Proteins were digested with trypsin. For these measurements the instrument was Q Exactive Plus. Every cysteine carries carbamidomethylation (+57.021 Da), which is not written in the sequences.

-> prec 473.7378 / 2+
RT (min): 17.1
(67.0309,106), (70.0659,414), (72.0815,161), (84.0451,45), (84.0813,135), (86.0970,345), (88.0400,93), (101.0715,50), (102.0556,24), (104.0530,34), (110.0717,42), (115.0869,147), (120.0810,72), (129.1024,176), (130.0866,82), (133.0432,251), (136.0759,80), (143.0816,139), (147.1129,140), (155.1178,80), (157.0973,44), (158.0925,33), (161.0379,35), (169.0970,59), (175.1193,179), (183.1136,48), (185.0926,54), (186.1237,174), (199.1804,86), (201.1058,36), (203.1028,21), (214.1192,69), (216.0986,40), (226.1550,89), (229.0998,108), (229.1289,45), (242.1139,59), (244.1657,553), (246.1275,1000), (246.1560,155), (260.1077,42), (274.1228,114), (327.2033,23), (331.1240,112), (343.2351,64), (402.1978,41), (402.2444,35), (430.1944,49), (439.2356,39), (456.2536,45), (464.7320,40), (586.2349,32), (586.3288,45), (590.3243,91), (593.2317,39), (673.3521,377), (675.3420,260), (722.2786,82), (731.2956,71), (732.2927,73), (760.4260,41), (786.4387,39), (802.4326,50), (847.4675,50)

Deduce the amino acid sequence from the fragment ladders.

The precursor's neutral mass is 945.461 Da, given m/z 473.7378 and charge 2+.

Beginning at water plus a proton (19.018), read the y ions from the C-terminus:
y1 147.1129: +128.0951 = K
y2 244.1657: +97.0528 = P
y3 343.2351: +99.0694 = V
y5 586.3288: +243.0937 = a gap, perhaps D + Q, or E + N, or G + W
y6 673.3521: +87.0233 = S
y7 786.4387: +113.0866 = L/I
MH+ minus the last y ion: 160.03 = C(+57.02)

Putting the steps together: CLS{243.0937}VPK. This is not a full sequence. L is written for L/I.

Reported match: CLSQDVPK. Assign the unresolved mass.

243.0937 Da is QD, whose residues add up to 243.086.
Calculated mass 945.459 Da; observed 945.461 Da.

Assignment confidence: 0.99
Labelled peaks: [(147.1129, "y1"), (244.1657, "y2"), (343.2351, "y3"), (586.3288, "y5"), (673.3521, "y6"), (786.4387, "y7"), (274.1228, "b2"), (129.1024, "y1-H2O"), (130.0866, "y1-NH3"), (226.1550, "y2-H2O"), (586.2349, "b5-H2O"), (133.0432, "a1"), (246.1275, "a2"), (464.7320, "precursor-H2O 2+"), (216.0986, "int SQ"), (331.1240, "int SQD"), (430.1944, "int SQDV"), (70.0659, "Imm-P"), (72.0815, "Imm-V"), (84.0451, "Imm-Q-NH3"), (84.0813, "Imm-K-NH3"), (86.0970, "Imm-L/I"), (88.0400, "Imm-D"), (101.0715, "Imm-Q")]